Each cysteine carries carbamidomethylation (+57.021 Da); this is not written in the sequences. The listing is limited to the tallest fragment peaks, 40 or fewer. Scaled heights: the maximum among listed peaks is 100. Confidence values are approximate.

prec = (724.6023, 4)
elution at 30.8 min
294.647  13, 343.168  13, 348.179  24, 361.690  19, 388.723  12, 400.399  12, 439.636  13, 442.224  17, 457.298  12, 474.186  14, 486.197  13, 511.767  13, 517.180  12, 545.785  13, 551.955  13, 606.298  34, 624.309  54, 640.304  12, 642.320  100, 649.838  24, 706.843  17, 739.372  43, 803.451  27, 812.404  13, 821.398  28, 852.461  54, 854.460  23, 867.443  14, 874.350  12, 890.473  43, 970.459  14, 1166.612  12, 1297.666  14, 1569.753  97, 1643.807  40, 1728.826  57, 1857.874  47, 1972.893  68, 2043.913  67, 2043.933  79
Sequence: EGRPTTPIADESAGTDMLYSSGTTGRPK
Assignment confidence: high
Mods: none; Theoretical neutral mass: 2894.3716 Da; Backbone bonds with an ion: 13 of 27; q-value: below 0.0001; From protein: Long-chain-fatty-acid--CoA ligase (CCNA_00993, A0A0H3C678); Residues: 140-167; Organism: Caulobacter vibrioides
Interpreted peaks:
294.647  13 ?, 343.168  13 b3, 348.179  24 ?, 361.690  19 ?, 388.723  12 ?, 400.399  12 ?, 439.636  13 ?, 442.224  17 ?, 457.298  12 ?, 474.186  14 ?, 486.197  13 ?, 511.767  13 ?, 517.180  12 ?, 545.785  13 ?, 551.955  13 ?, 606.298  34 ?, 624.309  54 b6-18, 640.304  12 ?, 642.320  100 b6, 649.838  24 ?, 706.843  17 y13(2+), 739.372  43 b7, 803.451  27 y8, 812.404  13 y16-18(2+), 821.398  28 y16(2+), 852.461  54 b8, 854.460  23 ?, 867.443  14 ?, 874.350  12 ?, 890.473  43 y9, 970.459  14 ?, 1166.612  12 y11, 1297.666  14 y12, 1569.753  97 ?, 1643.807  40 ?, 1728.826  57 y17, 1857.874  47 y18, 1972.893  68 y19, 2043.913  67 ?, 2043.933  79 y20

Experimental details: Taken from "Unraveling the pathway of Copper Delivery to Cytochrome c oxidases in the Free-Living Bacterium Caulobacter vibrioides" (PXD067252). The sample was sourced from Caulobacter vibrioides NA1000. Conditions of this sample: strain: NA1000; material: whole cells. Peptides were produced with trypsin as the protease. The instrument in this experiment was timsTOF Pro.